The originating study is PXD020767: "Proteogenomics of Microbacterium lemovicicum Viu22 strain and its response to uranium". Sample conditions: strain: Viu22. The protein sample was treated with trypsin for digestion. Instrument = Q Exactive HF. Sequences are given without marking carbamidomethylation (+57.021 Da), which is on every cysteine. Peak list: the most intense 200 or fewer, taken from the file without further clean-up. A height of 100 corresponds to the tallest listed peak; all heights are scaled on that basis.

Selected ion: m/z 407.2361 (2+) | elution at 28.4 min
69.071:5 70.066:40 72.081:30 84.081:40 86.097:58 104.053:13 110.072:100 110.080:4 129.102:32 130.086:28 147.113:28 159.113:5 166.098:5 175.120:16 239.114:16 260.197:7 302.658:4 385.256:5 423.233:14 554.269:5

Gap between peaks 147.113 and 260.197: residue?
A gap of 113.084 fits leucine or isoleucine (L/I), residue mass 113.084.

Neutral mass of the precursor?
812.458 Da. Working: subtract the proton mass 1.00728 from the m/z, then multiply by 2.

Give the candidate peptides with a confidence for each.
* HTALMLK | 0.99

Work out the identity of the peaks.
immonium K-NH3 at 84.081; immonium L/I at 86.097; immonium M at 104.053; immonium H at 110.072; y1-H2O at 129.102; y1-NH3 at 130.086; y1 at 147.113; b2 at 239.114; y2 at 260.197; b4 at 423.233

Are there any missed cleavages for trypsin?
No site was missed.

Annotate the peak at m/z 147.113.
The ion y1 accounts for m/z 147.113: the last residue (K), charge 1+.